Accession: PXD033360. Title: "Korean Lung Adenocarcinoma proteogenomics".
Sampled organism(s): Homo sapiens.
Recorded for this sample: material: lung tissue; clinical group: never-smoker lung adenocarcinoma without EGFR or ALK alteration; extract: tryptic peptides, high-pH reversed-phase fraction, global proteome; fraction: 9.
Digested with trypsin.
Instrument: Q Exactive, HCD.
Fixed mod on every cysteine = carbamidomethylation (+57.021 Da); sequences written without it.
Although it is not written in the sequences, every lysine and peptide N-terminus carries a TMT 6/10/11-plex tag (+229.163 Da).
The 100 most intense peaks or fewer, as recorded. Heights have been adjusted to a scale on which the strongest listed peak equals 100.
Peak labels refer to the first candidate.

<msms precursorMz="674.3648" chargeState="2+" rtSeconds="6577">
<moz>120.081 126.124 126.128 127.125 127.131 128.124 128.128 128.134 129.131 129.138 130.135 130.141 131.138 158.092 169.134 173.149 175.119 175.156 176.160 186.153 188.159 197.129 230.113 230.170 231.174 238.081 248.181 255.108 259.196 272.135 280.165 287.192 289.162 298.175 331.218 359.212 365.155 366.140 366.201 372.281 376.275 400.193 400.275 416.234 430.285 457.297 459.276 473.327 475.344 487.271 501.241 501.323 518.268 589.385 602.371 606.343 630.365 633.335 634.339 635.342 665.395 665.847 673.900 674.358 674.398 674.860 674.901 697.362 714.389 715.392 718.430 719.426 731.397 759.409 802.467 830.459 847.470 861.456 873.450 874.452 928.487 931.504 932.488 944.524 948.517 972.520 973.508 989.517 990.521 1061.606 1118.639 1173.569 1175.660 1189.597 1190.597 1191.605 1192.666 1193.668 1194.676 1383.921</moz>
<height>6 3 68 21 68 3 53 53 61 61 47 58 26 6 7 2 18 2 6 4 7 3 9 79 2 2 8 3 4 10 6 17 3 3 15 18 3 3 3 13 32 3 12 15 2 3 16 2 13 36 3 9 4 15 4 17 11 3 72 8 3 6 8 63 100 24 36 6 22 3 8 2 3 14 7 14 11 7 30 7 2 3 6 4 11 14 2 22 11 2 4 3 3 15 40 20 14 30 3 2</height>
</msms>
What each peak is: [(120.081, "imm(F)"), (126.124, "tag reporter"), (126.128, "tag reporter"), (127.125, "tag reporter"), (127.131, "tag reporter"), (128.124, "tag reporter"), (128.128, "tag reporter"), (128.134, "tag reporter"), (129.131, "tag reporter"), (129.138, "tag reporter"), (130.135, "tag reporter"), (130.141, "tag reporter"), (131.138, "tag reporter"), (158.092, "y1-NH3"), (175.119, "y1"), (230.170, "intact tag"), (231.174, "intact tag iso1"), (272.135, "y2-NH3"), (280.165, "internal PVT-H2O"), (289.162, "y2"), (298.175, "internal PVT"), (331.218, "a1"), (359.212, "b1"), (400.193, "y3-NH3"), (416.234, "b2"), (459.276, "a3"), (487.271, "b3"), (501.241, "y4-NH3"), (518.268, "y4"), (606.343, "a4"), (634.339, "b4"), (635.342, "b4 iso1"), (665.847, "parent-NH3^2"), (697.362, "y6-NH3"), (714.389, "y6"), (715.392, "y6 iso1"), (731.397, "b5"), (802.467, "a6"), (830.459, "b6"), (861.456, "y7"), (931.504, "b7"), (932.488, "y8"), (989.517, "y9"), (990.521, "y9 iso1")]
Proposed peptide: EGAFPVTQNR (confidence 0.99)
Modifications: only the fixed ones
Formula: C56[13C]4H95N16[15N]O18
Calculated mass: 1346.7146 Da
Precursor error: +0.4 ppm
Protein match: Conserved oligomeric Golgi complex subunit 1 (COG1, Q8WTW3)
Taxon: Homo sapiens
Neutral mass: 1346.715 Da
Looks chimeric with: GLTEENVK/2 at m/z 674.40, with y1 376.275, b2 400.275, y2 475.344, b3 501.323, y3 589.385, b4 630.365, y4 718.430, b5 759.409, y5 847.470, b6 873.450, y6 948.517, b7 972.520, y7 1061.606